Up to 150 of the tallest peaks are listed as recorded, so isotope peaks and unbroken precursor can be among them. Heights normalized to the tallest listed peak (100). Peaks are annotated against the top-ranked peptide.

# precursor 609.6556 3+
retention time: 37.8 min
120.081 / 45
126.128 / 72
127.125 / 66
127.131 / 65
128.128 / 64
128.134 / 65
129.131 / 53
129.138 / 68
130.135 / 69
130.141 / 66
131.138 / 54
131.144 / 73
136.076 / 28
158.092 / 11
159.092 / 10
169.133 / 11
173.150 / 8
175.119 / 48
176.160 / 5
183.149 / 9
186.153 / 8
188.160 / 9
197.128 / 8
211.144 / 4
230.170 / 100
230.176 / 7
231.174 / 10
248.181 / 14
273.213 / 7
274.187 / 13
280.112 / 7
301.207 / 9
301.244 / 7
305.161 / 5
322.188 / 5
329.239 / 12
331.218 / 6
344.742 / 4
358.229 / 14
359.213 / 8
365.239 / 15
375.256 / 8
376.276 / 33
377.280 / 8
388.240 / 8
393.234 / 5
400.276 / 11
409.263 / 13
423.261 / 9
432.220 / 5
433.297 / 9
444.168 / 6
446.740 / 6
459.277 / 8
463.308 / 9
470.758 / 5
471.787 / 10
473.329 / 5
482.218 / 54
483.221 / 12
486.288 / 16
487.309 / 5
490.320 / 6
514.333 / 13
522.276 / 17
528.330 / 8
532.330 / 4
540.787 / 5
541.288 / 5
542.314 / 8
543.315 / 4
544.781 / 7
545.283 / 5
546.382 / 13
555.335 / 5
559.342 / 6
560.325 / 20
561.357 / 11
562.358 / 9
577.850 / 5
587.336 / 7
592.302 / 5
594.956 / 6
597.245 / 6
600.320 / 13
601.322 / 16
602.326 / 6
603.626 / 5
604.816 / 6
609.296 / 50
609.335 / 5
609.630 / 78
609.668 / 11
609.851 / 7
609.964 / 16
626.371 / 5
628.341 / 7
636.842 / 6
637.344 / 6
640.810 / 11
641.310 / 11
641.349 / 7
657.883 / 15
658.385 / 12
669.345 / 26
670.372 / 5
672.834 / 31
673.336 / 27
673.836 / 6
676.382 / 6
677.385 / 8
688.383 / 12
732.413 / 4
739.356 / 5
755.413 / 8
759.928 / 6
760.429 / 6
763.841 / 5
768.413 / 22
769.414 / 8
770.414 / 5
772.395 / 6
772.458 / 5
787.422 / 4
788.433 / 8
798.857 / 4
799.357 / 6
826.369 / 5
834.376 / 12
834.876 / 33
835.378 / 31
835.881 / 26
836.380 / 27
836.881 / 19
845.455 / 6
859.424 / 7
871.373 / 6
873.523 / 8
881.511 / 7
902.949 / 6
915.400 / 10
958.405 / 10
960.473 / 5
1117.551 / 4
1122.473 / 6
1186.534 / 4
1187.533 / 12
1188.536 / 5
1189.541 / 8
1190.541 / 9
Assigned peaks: 175.119: y1, 432.220: y4, 628.341: y6, 772.395: y8, 859.424: y9, 960.473: y10, 393.234: b1, 522.276: b2, 669.345: b3, 768.413: b4, 158.092: y1-NH3, 365.239: a1, 641.349: a3, 120.081: imm(F), 136.076: imm(Y), 230.170: whole tag, 126.128: reporter, 127.125: reporter, 127.131: reporter, 128.128: reporter, 128.134: reporter, 129.131: reporter, 129.138: reporter, 130.135: reporter, 130.141: reporter, 131.138: reporter, 131.144: reporter, 231.174: whole tag isotope, 769.414: b4 isotope, 770.414: b4 2nd isotope
Peptide: [+229.1629]-YEFVVTSGSPVAADR
Certainty: confident, 99%
Not ruled out: nothing close
Modified residues: a TMT 6/10/11-plex tag on the N-terminus
Elemental formula: C79[13C]4H128N19[15N]O26
Calculated monoisotopic mass: 1825.9413 Da
Precursor mass error: +2.0 ppm
Share of listed intensity explained: 46%
Protein match: Folliculin (Flcn, Q76JQ2)
Taxon: Rattus norvegicus
Measured neutral mass: 1825.945 Da

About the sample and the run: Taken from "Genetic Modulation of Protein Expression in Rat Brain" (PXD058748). Sample source (organism): Rattus norvegicus. Experimental condition: material: whole brain. Proteins were subjected to digestion with trypsin. Data were collected with HCD fragmentation on Orbitrap Fusion.